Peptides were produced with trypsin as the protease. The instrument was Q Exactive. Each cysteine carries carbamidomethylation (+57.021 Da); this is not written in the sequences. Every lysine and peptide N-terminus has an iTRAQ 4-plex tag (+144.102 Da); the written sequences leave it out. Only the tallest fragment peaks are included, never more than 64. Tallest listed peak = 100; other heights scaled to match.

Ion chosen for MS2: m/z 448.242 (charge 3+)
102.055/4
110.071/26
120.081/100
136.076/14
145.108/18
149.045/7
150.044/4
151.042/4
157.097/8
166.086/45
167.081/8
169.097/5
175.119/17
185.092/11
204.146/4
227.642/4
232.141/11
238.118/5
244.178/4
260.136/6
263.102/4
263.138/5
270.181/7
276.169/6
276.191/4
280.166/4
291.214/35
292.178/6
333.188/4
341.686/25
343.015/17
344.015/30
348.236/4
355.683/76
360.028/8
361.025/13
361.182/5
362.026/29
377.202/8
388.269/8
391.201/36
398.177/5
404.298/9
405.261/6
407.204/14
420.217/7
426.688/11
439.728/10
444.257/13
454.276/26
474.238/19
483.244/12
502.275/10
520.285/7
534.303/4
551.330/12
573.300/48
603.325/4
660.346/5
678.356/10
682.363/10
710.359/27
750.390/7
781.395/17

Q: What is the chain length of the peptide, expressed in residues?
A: It contains 11 residues.

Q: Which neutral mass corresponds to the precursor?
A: 1341.704 Da, which is the difference m/z − 1.00728 multiplied by 3.

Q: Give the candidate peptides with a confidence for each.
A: VAEEHAPSIVF [very high, 99%]

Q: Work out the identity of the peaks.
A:
- 102.055: E immonium
- 110.071: H immonium
- 120.081: F immonium
- 145.108: tag ion
- 157.097: PS-CO internal
- 166.086: y1
- 167.081: PS-H2O internal
- 169.097: AP internal
- 185.092: PS internal
- 244.178: b1
- 355.683: b5(2+)
- 391.201: b6(2+)
- 439.728: b7(2+)
- 444.257: b3
- 474.238: b8-H2O(2+)
- 483.244: b8(2+)
- 573.300: b4
- 682.363: a5
- 710.359: b5
- 781.395: b6